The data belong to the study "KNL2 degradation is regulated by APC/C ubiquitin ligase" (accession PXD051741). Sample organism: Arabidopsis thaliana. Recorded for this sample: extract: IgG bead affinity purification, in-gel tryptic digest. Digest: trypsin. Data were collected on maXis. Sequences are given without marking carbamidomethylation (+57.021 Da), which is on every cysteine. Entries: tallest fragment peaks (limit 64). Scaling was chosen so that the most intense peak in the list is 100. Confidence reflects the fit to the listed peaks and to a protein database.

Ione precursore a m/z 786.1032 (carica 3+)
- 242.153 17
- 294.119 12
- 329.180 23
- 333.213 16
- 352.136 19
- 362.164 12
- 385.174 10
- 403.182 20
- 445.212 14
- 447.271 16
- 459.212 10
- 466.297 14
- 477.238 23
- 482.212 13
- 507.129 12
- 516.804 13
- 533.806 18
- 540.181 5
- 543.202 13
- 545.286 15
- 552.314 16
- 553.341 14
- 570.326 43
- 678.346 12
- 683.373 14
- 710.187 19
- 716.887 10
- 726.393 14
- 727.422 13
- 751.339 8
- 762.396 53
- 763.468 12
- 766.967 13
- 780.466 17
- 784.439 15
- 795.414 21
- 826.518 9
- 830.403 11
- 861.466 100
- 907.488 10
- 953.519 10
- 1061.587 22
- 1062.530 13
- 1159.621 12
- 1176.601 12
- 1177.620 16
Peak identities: 333.213: y3 +VSK, 762.396: y7, 861.466: y8 +V, 1061.587: y10 +SL, 1176.601: y11 +D, 242.153: b2 +LQ, 329.180: b3 +S, 570.326: b6 +VAA, 780.466: b8 +PL, 545.286: y5-NH3, 552.314: b6-H2O, 403.182: int. SSLD
Putative peptide: LQSVAAPLLSSLDSLVEAQTVSK 0.90
Modified residues: none
Molecular formula: C103H178N26O36
Precursor error: -0.8 ppm
Cleavages seen: 9 of 22
Observed mass: 2355.288 Da
Order not fixed by the main ion series: L1-Q2, V4-A6, P7-L8, L9-L12, S14-L15, E17-T20, V21-K23